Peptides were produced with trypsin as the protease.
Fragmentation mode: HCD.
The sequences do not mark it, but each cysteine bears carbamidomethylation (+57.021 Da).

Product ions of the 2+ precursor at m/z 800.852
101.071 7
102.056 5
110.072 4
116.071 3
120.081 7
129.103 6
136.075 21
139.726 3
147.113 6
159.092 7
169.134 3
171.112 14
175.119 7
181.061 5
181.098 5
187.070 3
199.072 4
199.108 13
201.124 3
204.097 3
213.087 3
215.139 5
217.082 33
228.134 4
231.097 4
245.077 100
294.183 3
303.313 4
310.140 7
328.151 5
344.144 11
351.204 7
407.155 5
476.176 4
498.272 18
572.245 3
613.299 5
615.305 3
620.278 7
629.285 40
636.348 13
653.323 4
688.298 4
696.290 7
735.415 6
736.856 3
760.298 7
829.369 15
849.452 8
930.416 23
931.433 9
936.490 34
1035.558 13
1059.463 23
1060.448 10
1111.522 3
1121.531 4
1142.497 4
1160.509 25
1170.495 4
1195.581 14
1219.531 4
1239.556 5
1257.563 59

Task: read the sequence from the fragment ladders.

The precursor appears at m/z 800.852 with charge 2+; its neutral mass is 1599.689 Da.

We read the y series from the C-terminus, starting from water plus a proton (19.018):
y1 147.113: +128.095 = K
y2 294.183: +147.070 = F
y3 351.204: +57.021 = G
y4 498.272: +147.068 = F
y5 613.299: +115.027 = D
y7 829.369: +216.070 = a mass that would fit D + T, or E + S
y8 930.416: +101.047 = T
y9 1059.463: +129.047 = E
y10 1160.509: +101.046 = T
y11 1257.563: +97.054 = P
MH+ - last y ion: 343.13 = a stretch that the mass alone does not identify

Stepping through the b ions from the N-terminus, beginning from a proton (1.007):
b2 245.077: +244.070 = a mass that would fit D + E, or M(+15.99) + P
b3 344.144: +99.067 = V

So far the sequence reads [244.070 Da]VPTET[216.070 Da]DFGFK, with masses in place of the unread parts.

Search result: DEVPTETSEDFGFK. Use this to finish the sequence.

DE weighs 244.070, for the gap of 244.070.
SE weighs 216.075, for the gap of 216.070.
Its calculated mass is 1599.694 Da, and the precursor gives 1599.689.

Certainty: 0.99
Peak assignments: 147.113 -> y1 | 294.183 -> y2 | 351.204 -> y3 | 498.272 -> y4 | 613.299 -> y5 | 829.369 -> y7 | 930.416 -> y8 | 1059.463 -> y9 | 1160.509 -> y10 | 1257.563 -> y11 | 629.285 -> y11++ | 245.077 -> b2 | 344.144 -> b3 | 129.103 -> y1-H2O | 1142.497 -> y10-H2O | 572.245 -> y10-NH3++ | 1239.556 -> y11-H2O | 620.278 -> y11-H2O++ | 217.082 -> a2 | 171.112 -> int(PT-CO) | 181.098 -> int(PT-H2O) | 199.108 -> int(PT) | 213.087 -> int(TE-H2O) | 231.097 -> int(TE) | 310.140 -> int(PTE-H2O) | 328.151 -> int(PTE) | 102.056 -> imm(E) | 120.081 -> imm(F)